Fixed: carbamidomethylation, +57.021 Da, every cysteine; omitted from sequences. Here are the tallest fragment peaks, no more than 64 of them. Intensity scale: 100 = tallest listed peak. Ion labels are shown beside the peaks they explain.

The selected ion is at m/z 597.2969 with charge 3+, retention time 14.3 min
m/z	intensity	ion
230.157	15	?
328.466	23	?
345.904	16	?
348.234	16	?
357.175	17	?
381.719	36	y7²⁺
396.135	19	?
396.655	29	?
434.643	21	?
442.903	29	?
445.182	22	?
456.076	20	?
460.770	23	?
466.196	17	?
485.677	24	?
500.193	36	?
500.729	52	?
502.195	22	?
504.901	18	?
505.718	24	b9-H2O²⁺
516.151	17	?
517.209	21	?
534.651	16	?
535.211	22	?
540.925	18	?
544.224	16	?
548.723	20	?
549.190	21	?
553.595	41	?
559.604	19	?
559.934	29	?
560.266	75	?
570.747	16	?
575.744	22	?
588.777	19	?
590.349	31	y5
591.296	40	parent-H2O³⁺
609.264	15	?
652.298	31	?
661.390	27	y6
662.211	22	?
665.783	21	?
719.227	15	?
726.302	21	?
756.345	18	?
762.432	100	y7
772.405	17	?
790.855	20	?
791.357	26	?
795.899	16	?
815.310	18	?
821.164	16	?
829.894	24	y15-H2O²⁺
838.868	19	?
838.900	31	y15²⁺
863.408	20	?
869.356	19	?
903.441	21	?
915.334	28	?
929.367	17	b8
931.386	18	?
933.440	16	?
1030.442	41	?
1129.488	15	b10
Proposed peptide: LPCRDDDGVTAKDLSK
Confidence in the match: high, 90%
Not ruled out: none
PTMs: only the fixed ones; Elemental formula: C73H124N22O28S; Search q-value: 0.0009; Protein match: ARF GTPase-activating protein GIT1 (Git1, Q9Z272); Location: 120-135; Precursor neutral mass: 1788.869 Da

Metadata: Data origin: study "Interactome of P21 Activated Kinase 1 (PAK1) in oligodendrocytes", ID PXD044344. The sample originates from Rattus norvegicus. Recorded for this sample: material: primary oligodendrocyte culture cells; treatment: anti-PAK1 immunoprecipitation; time: 4 days in vitro; extract: PAK1 immunoprecipitate, in-gel trypsin digest. Protease used: trypsin. Spectrometer: timsTOF Pro.